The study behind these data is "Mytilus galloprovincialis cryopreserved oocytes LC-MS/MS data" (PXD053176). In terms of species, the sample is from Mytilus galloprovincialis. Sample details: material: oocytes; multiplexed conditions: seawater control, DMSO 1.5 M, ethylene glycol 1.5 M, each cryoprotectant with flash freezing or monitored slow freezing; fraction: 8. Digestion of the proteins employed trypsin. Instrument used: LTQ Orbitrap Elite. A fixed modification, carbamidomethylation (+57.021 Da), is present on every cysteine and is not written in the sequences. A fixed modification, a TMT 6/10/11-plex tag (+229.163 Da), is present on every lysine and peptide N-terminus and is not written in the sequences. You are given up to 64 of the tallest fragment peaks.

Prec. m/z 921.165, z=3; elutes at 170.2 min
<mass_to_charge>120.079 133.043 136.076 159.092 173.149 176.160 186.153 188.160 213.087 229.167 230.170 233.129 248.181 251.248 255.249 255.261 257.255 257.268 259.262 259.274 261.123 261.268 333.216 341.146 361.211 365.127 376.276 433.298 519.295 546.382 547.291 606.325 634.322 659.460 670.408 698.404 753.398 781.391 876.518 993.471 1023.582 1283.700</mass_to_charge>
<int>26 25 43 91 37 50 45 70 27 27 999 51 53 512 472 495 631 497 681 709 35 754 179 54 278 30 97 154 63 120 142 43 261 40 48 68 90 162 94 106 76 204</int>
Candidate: MWSFPDQKPYFGCILGK
Certainty: 0.99
Modified residues: only the fixed ones; Intensity explained: 40%; Species: Mytilus galloprovincialis; Neutral mass: 2760.473 Da; Order taken from the database: P5-D6, Q7-K8, P9-Y10, G12-C13
Assignments:
F immonium	120.08
C(cam) immonium	133.04
Y immonium	136.08
W immonium	159.09
tag ion	230.17
a1	333.22
internal PDQ	341.15
b1	361.21
internal FGC	365.13
y1	376.28
y2	433.30
a2	519.30
y3	546.38
b2	547.29
a3	606.33
b3	634.32
y4	659.46
internal PDQK	698.40
a4	753.40
b4	781.39
y6	876.52
b6	993.47
y7	1023.58
y9	1283.70